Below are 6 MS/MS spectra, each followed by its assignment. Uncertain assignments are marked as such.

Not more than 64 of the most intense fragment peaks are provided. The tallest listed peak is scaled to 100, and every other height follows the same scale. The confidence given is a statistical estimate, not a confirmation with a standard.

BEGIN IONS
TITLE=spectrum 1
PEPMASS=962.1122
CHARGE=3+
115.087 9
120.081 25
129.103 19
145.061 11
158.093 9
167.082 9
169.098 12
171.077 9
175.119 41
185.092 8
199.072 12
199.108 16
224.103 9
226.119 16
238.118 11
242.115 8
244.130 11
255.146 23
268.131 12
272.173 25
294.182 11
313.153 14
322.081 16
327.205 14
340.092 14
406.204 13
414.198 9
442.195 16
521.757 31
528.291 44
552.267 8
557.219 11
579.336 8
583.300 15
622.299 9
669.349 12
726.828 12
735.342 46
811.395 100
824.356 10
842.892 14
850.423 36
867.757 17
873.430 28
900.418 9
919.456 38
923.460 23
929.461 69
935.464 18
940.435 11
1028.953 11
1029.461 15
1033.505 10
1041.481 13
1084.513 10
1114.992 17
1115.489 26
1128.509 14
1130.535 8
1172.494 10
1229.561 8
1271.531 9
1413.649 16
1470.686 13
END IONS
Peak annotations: precursor-H3PO4^3 929.461; y(13)^2 735.342; y(5) 528.291; y(1) 175.119; y(23)^3 850.423; y(9)^2 521.757; y(2) 272.173; y(2)-NH3 255.146; int. QSP 313.153; b(2) 169.098; y(13)-NH3^2 726.828; b(3)-H3PO4 238.118; y(19)^2 1033.505; y(1)-NH3 158.093
Match: APS(+79.97)PERTPLLASDQSPDRENDNAAPR
Confidence in the match: favoured
Next best: APSPERT(+79.97)PLLASDQSPDRENDNAAPR - outside chance

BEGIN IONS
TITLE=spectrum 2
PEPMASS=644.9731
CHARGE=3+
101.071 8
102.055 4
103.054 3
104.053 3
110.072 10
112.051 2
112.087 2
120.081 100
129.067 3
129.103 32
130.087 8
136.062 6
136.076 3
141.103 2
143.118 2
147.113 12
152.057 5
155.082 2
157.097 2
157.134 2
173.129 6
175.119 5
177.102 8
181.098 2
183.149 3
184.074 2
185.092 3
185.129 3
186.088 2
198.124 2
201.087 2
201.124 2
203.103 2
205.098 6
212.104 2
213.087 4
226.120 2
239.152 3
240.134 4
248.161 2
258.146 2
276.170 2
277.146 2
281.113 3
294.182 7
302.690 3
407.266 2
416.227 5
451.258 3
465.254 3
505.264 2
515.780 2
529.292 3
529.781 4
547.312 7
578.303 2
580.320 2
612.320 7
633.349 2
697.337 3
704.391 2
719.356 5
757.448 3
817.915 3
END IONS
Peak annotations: immonium H 110.072; precursor-H3PO4^3 612.320; a(2) 173.129; y(1) 175.119; y(14)^2 719.356; y(4) 416.227; immonium M 104.053; y(7) 697.337; y(16)-H3PO4^2 817.915; b(2) 201.124; y(5)^2 277.146; immonium R-NH3 112.087
Match: SIS(+79.97)KPRPATSMSGHGPSR
Confidence in the match: favoured

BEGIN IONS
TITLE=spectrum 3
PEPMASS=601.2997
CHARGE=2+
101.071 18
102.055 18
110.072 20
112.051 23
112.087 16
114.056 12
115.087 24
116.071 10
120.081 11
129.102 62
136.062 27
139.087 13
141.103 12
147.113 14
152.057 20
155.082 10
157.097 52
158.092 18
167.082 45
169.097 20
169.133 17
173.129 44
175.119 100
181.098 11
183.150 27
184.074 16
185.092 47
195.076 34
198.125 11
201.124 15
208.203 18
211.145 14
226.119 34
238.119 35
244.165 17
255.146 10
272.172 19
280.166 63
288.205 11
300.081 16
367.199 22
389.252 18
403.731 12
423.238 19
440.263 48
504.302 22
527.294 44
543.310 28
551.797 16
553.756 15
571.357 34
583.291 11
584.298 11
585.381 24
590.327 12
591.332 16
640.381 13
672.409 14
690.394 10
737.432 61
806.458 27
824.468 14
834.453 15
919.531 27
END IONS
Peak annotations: y(1) 175.119; b(3)-H2O 280.166; y(7) 737.432; a(2) 157.097; y(4) 440.263; b(2) 185.092; b(2)-H2O 167.082; y(5) 527.294; y(8)-H3PO4 806.458; y(9)-H3PO4 919.531; b(4)-H3PO4 367.199; y(4)-NH3 423.238; y(1)-NH3 158.092; immonium R-NH3 112.087; y(6) 640.381; y(8)-H3PO4^2 403.731; y(5)-H2O^2 255.146
Match: SPIS(+79.97)PISPPAR
Confidence in the match: probable
Mods: phosphorylation on S4 | Bond coverage: 6 of 10

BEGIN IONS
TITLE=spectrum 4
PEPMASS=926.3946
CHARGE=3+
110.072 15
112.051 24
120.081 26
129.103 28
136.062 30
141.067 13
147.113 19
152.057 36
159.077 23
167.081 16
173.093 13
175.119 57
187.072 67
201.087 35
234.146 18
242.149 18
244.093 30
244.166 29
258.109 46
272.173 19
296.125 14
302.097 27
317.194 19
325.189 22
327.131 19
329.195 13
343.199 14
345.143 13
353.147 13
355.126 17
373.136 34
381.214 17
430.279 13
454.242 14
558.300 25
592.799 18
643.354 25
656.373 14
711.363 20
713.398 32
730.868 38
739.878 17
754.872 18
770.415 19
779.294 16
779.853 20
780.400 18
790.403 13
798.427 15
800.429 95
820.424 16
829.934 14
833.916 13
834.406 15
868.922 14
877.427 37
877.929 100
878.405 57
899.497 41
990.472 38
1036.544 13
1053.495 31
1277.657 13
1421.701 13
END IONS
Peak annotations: y(19)^2 M+1 877.929; y(8) 800.429; b(2) 187.072; y(1) 175.119; int. GEA 258.109; y(9) 899.497; y(21)^2 990.472; y(19)^2 877.427; int. EA 201.087; b(4) 373.136; y(7) 713.398; y(23)-H3PO4^2 1053.495; b(3) 244.093; int. DGE 302.097; a(2) 159.077; y(15)^2 711.363; y(3) 317.194; y(16)^2 754.872; b(4)-H2O 355.126; immonium H 110.072; y(6) 656.373; y(19)-NH3^2 868.922; y(15) 1421.701; y(18)^2 833.916; y(10) 1036.544; a(4) 345.143; y(4) 430.279; y(13) 1277.657; int. EA-CO 173.093; y(17)^2 790.403
Match: ADGEAEGS(+79.97)PESSASGSGPSHVSGPEIAAR at M+1
Confidence in the match: probable
Mods: phosphorylation on S8 | Bond coverage: 18 of 28

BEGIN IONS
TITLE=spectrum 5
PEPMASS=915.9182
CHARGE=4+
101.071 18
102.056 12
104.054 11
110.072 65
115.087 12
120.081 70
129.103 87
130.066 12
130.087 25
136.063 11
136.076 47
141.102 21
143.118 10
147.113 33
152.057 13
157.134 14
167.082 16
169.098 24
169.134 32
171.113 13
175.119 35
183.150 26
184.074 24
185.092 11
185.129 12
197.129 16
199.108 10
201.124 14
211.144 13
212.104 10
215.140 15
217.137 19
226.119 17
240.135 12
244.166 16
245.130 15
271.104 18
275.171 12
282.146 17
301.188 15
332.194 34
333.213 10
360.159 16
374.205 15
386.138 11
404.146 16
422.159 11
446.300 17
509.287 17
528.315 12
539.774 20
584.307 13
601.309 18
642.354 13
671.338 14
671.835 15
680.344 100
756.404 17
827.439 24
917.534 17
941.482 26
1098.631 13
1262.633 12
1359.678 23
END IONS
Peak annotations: no assignments
Match: no peptide assigned

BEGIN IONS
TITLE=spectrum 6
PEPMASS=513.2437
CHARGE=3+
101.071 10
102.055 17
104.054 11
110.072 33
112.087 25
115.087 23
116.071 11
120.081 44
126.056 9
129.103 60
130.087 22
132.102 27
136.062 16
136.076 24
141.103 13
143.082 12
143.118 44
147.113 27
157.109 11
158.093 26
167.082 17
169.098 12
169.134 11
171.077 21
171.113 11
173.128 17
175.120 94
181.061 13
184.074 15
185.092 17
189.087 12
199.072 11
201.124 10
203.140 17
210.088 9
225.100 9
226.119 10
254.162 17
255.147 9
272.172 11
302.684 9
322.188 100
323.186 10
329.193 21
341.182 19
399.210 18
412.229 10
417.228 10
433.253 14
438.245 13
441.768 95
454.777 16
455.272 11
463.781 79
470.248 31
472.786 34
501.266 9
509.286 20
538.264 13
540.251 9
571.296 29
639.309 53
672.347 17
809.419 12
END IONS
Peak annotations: y(1) 175.120; immonium H 110.072; y(4) 470.248; y(5) 571.296; y(1)-NH3 158.093; immonium R-NH3 112.087; b(5)-H3PO4 509.286; y(3) 399.210; y(6) 672.347; b(2) 254.162; b(4)-H3PO4 438.245; y(1)-H2O 157.109; b(5)-H3PO4^2 255.147
Match: RPT(+79.97)TAASTTTASHR
Confidence in the match: uncertain
Next best: RPTT(+79.97)AASTTTASHR - outside chance; RPTTAAS(+79.97)TTTASHR - outside chance; RPTTAAST(+79.97)TTASHR - outside chance

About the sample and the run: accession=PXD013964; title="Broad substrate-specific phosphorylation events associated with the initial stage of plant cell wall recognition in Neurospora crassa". The origin of the sample is Neurospora crassa. The study asks how Neurospora crassa changes protein phosphorylation in the first minutes after sensing plant cell wall-related sugars. Sucrose-grown wild-type mycelium was starved briefly, then shifted for 2 min to D-galacturonic acid plus L-rhamnose, D-glucose, D-xylose, cellobiose or glucomannodextrins, or kept for 1 h without carbon, with 4 biological replicates. Global proteome and IMAC-enriched phosphoproteome were measured label-free. Digestion enzyme: trypsin. Data were collected on Q Exactive.